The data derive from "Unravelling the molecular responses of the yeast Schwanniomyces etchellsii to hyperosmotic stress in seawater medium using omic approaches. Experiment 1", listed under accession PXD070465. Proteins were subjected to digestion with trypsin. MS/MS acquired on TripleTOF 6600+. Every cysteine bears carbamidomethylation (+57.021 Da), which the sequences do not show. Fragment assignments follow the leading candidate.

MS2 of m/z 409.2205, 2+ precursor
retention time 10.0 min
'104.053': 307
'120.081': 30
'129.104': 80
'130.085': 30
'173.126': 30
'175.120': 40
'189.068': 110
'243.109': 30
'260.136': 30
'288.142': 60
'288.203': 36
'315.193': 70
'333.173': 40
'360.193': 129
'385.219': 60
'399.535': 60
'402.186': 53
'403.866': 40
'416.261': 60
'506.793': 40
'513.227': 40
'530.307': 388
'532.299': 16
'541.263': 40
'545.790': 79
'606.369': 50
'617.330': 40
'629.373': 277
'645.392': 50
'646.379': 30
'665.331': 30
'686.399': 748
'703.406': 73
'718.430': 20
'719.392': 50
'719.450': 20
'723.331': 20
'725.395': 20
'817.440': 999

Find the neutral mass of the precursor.
816.426 Da, i.e. (m/z − 1.00728) × 2.

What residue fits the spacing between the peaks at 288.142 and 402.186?
The separation is 114.044, consistent with asparagine (N) at residue mass 114.043.

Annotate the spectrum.
104.053 is imm(M); 175.120 is y_1; 189.068 is b_2; 243.109 is int. NQ; 288.142 is b_3; 288.203 is y_2; 315.193 is y_5^2; 402.186 is b_4; 416.261 is y_3; 530.307 is y_4; 629.373 is y_5; 686.399 is y_6; 817.440 is precursor

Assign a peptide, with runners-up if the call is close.
MGVNQLR 99%

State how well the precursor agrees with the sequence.
The calculated value is m/z 409.2211, and the resulting error is -1.4 ppm.